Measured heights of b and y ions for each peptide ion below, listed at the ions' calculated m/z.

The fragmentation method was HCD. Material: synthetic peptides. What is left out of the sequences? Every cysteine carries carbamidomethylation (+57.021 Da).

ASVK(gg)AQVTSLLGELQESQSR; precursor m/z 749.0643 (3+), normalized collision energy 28
159.076	3	b2
175.119	5	y1
258.145	1	b3
262.151	15	y2
367.675	4	y6^2+
390.210	12	y3
399.727	2	b7^2+
424.217	8	y7^2+
450.251	4	b8^2+
477.242	39	y4
493.767	7	b9^2+
500.283	13	b4
517.249	4	y9^2+
550.309	9	b10^2+
571.320	10	b5
573.791	11	y10^2+
606.284	51	y5
606.851	6	b11^2+
630.333	3	y11^2+
635.362	6	b12^2+
699.378	13	b6
699.883	7	b13^2+
724.373	2	y13^2+
734.343	73	y6
756.425	5	b14^2+
798.447	17	b7
820.454	1	b15^2+
847.427	35	y7
884.976	2	b16^2+
899.495	7	b8
976.469	20	y8
986.527	12	b9
994.524	3	y17^2+
1033.491	100	y9
1099.611	19	b10
1146.575	22	y10
1212.695	7	b11
1259.659	2	y11
1269.716	3	b12
1346.691	3	y12
1398.759	5	b13
1447.739	1	y13
1511.843	2	b14

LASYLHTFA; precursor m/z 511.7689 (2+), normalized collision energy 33
185.128	100	b2
237.123	10	y2
272.160	11	b3
338.171	3	y3
343.187	2	b6^2+
376.192	2	y6^2+
419.708	1	y7^2+
435.224	4	b4
475.230	55	y4
588.314	18	y5
685.367	2	b6
751.377	10	y6
786.414	2	b7
838.409	49	y7
909.446	30	y8

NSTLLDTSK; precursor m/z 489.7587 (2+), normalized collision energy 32
147.113	11	y1
202.082	33	b2
234.145	19	y2
303.130	4	b3
335.193	45	y3
338.697	6	y6^2+
450.219	55	y4
563.304	100	y5
676.388	86	y6
777.435	67	y7
864.467	17	y8

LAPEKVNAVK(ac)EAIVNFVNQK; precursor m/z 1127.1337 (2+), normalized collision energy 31
275.171	14	y2
389.214	88	y3
488.283	44	y4
635.351	21	y5
638.387	57	b6
749.394	61	y6
752.430	14	b7
823.467	19	b8
848.462	59	y7
922.025	11	y16^2+
922.536	38	b9
961.547	18	y8
1032.584	21	y9
1035.073	100	y18^2+
1161.626	41	y10
1221.684	14	b11
1292.721	11	b12
1331.732	69	y11
1501.837	11	y13
1615.880	43	y14

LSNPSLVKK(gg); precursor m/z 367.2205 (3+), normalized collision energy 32
201.123	19	b2
261.156	3	y1
315.166	19	b3
389.251	100	y2
393.248	35	y6^2+
412.219	8	b4
488.319	58	y3
499.251	7	b5
601.403	39	y4
688.435	51	y5
785.488	35	y6

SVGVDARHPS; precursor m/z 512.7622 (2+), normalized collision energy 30
106.050	2	y1
187.108	31	b2
203.103	63	y2
244.129	26	b3
340.162	3	y3
343.198	4	b4
391.201	4	y7^2+
411.714	4	b8^2+
419.712	48	y8^2+
460.241	3	b9^2+
469.246	24	y9^2+
496.263	3	y4
567.300	25	y5
682.327	45	y6
685.363	8	b7
781.395	5	y7
822.422	42	b8
838.417	100	y8

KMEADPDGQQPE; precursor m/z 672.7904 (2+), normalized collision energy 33
148.060	4	y1
245.113	100	y2
260.143	1	b2
389.185	2	b3
460.222	3	b4
550.737	2	b10^2+
575.249	18	b5
770.332	2	y7
787.329	6	b7
844.351	3	b8
972.409	8	b9
1100.468	15	b10